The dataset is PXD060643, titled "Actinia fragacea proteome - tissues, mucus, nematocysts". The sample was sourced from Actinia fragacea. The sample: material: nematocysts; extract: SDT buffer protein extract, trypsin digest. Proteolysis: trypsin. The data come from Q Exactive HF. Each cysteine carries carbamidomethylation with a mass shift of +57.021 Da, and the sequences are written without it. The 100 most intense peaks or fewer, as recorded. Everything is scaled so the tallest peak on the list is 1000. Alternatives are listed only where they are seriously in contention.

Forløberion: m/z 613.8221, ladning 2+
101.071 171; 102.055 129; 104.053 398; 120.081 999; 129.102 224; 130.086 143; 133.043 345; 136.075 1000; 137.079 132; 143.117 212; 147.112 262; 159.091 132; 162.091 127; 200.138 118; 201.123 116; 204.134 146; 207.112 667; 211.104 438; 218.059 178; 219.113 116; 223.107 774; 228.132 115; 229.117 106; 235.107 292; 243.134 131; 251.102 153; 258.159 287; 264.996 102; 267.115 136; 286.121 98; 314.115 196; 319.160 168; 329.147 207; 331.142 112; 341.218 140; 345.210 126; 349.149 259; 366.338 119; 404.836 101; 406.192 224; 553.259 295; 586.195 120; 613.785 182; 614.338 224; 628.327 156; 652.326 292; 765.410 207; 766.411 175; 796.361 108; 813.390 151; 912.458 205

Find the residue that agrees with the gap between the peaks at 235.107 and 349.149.
A residue mass of 114.043, that of asparagine (N), matches the observed gap of 114.042.

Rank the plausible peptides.
SFNLLVFSDGK - 0.99

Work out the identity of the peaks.
120.081 imm(F)
129.102 y1-H2O
130.086 y1-NH3
147.112 y1
204.134 y2
207.112 a2
235.107 b2
319.160 y3
331.142 b3-H2O
341.218 internal NLL
349.149 b3
406.192 y4
553.259 y5
652.326 y6
765.410 y7
766.411 y7 isotope

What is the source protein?
Carnitine O-palmitoyltransferase 1, liver isoform-like (LOC116293430, A0A6P8HLT8, Actinia tenebrosa), residues 457 to 467 (shared; other genes: 1).

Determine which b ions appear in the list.
b2 and b3.

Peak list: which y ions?
y1, y2, y3, y4, y5, y6 and y7.